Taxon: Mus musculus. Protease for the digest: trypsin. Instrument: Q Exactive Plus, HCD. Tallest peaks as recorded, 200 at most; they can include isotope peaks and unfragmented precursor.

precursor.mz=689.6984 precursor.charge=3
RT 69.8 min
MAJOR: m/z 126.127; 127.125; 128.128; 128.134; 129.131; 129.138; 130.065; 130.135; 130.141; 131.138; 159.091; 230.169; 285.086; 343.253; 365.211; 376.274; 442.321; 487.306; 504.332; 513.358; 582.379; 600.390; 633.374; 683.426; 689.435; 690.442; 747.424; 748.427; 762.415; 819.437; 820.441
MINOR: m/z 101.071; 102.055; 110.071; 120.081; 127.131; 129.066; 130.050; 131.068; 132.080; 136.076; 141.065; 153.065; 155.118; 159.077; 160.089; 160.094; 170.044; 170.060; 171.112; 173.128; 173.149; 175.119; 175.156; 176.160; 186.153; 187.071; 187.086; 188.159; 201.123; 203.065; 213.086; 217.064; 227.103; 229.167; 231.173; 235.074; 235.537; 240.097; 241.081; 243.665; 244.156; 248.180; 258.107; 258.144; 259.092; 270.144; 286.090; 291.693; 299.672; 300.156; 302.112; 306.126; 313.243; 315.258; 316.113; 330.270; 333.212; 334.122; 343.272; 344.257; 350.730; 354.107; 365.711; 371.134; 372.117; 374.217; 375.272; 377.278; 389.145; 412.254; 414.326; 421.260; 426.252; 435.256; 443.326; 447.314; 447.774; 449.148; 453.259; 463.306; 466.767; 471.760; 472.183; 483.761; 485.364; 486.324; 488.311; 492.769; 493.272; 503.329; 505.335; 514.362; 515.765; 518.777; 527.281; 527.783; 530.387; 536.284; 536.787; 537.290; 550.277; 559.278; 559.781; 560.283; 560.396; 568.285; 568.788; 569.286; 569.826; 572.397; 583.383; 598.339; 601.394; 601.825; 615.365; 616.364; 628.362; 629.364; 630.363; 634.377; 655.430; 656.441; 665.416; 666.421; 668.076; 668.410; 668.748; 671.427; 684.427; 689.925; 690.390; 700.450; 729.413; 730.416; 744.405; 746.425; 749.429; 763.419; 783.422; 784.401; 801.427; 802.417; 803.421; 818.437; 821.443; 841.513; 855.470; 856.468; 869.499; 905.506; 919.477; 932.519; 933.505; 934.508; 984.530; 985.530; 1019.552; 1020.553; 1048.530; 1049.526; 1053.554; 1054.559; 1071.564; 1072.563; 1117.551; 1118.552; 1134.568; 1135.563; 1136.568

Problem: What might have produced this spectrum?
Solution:
1. (tmt)-IVASM(ox)WDSLGEEQK(tmt)	confident

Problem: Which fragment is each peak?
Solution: 376.274 (y1+), 504.332 (y2+), 633.374 (y3+), 762.415 (y4+), 819.437 (y5+), 932.519 (y6+), 466.767 (y6++), 1019.552 (y7+), 343.253 (b1+), 442.321 (b2+), 513.358 (b3+), 600.390 (b4+), 747.424 (b5+), 933.505 (b6+), 1048.530 (b7+), 1135.563 (b8+), 486.324 (y2-H2O+), 487.306 (y2-NH3+), 244.156 (y2-NH3++), 615.365 (y3-H2O+), 744.405 (y4-H2O+), 801.427 (y5-H2O+), 802.417 (y5-NH3+), 559.278 (y8-NH3++), 582.379 (b4-H2O+), 683.426 (b5-CH4SO+), 729.413 (b5-H2O+), 869.499 (b6-CH4SO+), 984.530 (b7-CH4SO+), 1071.564 (b8-CH4SO+), 1117.551 (b8-H2O+), 315.258 (a1+), 414.326 (a2+), 485.364 (a3+), 572.397 (a4+), 905.506 (a6+), 141.065 (internal-AS-H2O), 159.077 (internal-AS), 171.112 (internal-VA), 173.128 (internal-SL-CO), 187.071 (internal-GE), 201.123 (internal-SL), 203.065 (internal-DS), 217.064 (internal-SM(ox)-H2O), 235.074 (internal-SM(ox)), 240.097 (internal-EQ-H2O), 241.081 (internal-EE-H2O), 258.107 (internal-EQ), 258.144 (internal-VAS), 259.092 (internal-EE), 300.156 (internal-LGE), 302.112 (internal-WD), 306.126 (internal-M(ox)W-CO), 316.113 (internal-GEE), 334.122 (internal-M(ox)W), 371.134 (internal-WDS-H2O), 389.145 (internal-WDS), 449.148 (internal-M(ox)WD), 101.071 (Imm-Q), 102.055 (Imm-E), 159.091 (Imm-W), 230.169 (whole tag), 126.127 (tag reporter), 127.125 (tag reporter), 127.131 (tag reporter), 128.128 (tag reporter), 128.134 (tag reporter), 129.131 (tag reporter), 129.138 (tag reporter), 130.135 (tag reporter), 130.141 (tag reporter), 131.138 (tag reporter), 160.094 (Imm-W M+1), 231.173 (whole tag M+1), 344.257 (b1+ M+1), 377.278 (y1+ M+1), 443.326 (b2+ M+1), 488.311 (y2-NH3+ M+1), 505.335 (y2+ M+1), 514.362 (b3+ M+1), 559.781 (y8-NH3++ M+1), 560.283 (y8-NH3++ M+2), 583.383 (b4-H2O+ M+1), 601.394 (b4+ M+1), 616.364 (y3-H2O+ M+1), 634.377 (y3+ M+1), 684.427 (b5-CH4SO+ M+1), 730.416 (b5-H2O+ M+1), 748.427 (b5+ M+1), 749.429 (b5+ M+2), 763.419 (y4+ M+1), 803.421 (y5-NH3+ M+1), 820.441 (y5+ M+1), 821.443 (y5+ M+2), 934.508 (b6+ M+1), 985.530 (b7-CH4SO+ M+1), 1020.553 (y7+ M+1), 1049.526 (b7+ M+1), 1072.563 (b8-CH4SO+ M+1), 1118.552 (b8-H2O+ M+1), 1136.568 (b8+ M+1)